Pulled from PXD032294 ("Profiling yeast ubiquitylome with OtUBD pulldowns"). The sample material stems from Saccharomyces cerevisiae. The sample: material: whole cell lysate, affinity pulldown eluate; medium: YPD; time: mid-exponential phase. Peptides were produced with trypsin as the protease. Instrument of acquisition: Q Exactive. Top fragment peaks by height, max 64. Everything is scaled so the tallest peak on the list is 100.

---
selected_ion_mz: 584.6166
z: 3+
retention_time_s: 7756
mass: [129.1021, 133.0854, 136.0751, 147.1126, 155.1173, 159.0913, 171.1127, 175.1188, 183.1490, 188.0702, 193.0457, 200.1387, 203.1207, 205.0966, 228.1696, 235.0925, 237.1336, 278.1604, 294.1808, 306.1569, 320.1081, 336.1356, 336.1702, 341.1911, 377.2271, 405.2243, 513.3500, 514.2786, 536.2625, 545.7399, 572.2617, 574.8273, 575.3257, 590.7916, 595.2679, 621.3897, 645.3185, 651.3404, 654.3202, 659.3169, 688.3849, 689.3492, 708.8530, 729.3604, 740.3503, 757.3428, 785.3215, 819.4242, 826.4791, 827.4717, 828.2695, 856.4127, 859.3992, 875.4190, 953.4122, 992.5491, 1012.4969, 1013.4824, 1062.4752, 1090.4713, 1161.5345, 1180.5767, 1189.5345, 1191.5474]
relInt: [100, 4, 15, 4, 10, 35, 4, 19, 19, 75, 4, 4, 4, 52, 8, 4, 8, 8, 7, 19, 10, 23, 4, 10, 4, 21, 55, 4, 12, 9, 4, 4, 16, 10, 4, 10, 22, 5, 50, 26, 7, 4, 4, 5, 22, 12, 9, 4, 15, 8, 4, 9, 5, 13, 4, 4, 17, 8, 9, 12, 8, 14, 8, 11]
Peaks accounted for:
159.0913,immonium W
205.0966,y1
228.1696,b2
306.1569,int HPA
320.1081,int VAC[+45.9877]
336.1356,y2
336.1702,b7-18^2+
405.2243,int PAHV
536.2625,int PAHVM
572.2617,y4
590.7916,b11^2+
659.3169,b12^2+
689.3492,b7
708.8530,b13^2+
740.3503,y6
875.4190,b8
1012.4969,b9
1180.5767,b11
1191.5474,y10
Candidate peptides:
* KVAC[+45.9877]IGAWHPAHVMW | high
Mods: methylthio (MMTS) blocking on C4 | Elemental formula: C81H118N22O16S3 | Mass error: +1.2 ppm | Share of listed intensity explained: 33% | Cleavages seen: 9 of 14 | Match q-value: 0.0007 | Taxon: Saccharomyces cerevisiae | Order not shown by the fragments: K1-V2, A3-I5, G6-A7, P10-A11